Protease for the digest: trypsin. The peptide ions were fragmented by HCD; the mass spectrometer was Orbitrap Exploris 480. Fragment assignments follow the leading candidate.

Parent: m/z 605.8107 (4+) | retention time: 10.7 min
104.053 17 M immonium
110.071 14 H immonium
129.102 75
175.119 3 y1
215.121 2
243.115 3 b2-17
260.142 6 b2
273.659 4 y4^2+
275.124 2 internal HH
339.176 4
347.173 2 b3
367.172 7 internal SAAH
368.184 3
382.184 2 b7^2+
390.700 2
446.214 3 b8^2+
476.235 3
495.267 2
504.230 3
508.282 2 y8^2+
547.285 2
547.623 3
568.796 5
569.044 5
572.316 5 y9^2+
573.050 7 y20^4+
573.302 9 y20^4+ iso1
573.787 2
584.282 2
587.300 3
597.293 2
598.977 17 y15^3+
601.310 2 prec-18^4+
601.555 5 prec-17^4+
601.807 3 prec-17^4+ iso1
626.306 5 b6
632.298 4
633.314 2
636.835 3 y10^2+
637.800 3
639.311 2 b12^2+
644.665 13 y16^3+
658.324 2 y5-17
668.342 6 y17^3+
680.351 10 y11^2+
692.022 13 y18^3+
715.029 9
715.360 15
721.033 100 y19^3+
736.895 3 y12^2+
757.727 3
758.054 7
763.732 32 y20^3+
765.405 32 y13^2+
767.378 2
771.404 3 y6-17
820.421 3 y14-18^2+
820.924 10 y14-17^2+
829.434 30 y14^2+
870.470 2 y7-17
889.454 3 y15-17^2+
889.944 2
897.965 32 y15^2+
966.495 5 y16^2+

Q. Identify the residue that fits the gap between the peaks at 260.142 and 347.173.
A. The residue mass of serine (S) is 87.032, which matches the gap of 87.031.

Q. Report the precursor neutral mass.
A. (m/z − 1.00728) × 4 = 2419.214 Da.

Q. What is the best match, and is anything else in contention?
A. MKSAAHHQGLSEQQVLENRTR - very high